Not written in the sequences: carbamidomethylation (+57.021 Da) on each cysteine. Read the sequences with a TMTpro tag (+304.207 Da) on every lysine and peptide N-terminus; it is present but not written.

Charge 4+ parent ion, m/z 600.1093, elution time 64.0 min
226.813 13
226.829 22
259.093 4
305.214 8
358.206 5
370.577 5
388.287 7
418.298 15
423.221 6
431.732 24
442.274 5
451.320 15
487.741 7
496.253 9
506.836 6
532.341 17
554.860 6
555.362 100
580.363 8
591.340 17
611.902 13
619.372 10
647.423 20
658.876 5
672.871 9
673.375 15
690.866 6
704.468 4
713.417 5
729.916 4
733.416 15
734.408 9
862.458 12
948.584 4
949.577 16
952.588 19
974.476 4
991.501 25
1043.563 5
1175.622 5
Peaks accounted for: y1 +K (451.320) | y2 +E (580.363) | y3++ +K (506.836) | y4++ +P (555.362) | y4+++ (370.577) | y5++ +L (611.902) | y6++ +A (647.423) | b1 +I (418.298) | b2 +N (532.341) | b3 +S (619.372) | b4 +N (733.416) | b5 +E (862.458) | b6 +E (991.501) | b8 +LA (1175.622) | b6-NH3 (974.476) | internal-EE (259.093) | whole tag (305.214)
Hits:
1) INSNEELALPKEK | 0.99
Modified residues: only the fixed ones
Chemical formula: C88[13C]21H184N20[15N]6O32
Precursor mass error: -0.7 ppm
Bond coverage: 12 of 12
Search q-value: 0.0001

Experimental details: Enzyme: trypsin. The instrument in this experiment was Orbitrap Fusion Lumos.